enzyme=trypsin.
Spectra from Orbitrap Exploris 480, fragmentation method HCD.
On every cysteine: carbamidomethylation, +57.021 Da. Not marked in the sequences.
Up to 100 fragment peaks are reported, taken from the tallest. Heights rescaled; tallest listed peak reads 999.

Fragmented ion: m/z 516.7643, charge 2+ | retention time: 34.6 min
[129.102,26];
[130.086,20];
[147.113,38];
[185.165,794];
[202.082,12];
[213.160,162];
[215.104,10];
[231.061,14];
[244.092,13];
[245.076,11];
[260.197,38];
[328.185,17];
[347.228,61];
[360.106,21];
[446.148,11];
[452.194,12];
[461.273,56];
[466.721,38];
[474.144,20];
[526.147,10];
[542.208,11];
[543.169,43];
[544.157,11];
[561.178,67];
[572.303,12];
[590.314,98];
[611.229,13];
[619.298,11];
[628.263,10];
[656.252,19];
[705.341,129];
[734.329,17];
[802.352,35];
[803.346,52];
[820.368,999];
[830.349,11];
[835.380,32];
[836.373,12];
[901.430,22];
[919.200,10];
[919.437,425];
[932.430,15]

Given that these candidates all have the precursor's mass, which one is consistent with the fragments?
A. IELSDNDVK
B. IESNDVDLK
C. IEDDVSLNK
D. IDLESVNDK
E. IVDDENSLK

The answer is E. Looking at matched b and y ions, we get 2 for A, 3 for B, 3 for C, 2 for D and 10 for E.

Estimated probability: 99%
Labelled peaks: 147.113 = y1, 260.197 = y2, 347.228 = y3, 461.273 = y4, 590.314 = y5, 705.341 = y6, 820.368 = y7, 919.437 = y8, 213.160 = b2, 328.185 = b3, 129.102 = y1-H2O, 130.086 = y1-NH3, 572.303 = y5-H2O, 802.352 = y7-H2O, 803.346 = y7-NH3, 901.430 = y8-H2O, 185.165 = a2, 202.082 = int NS, 215.104 = int VD, 231.061 = int DD, 244.092 = int EN, 245.076 = int DE, 360.106 = int DDE, 446.148 = int DENS, 474.144 = int DDEN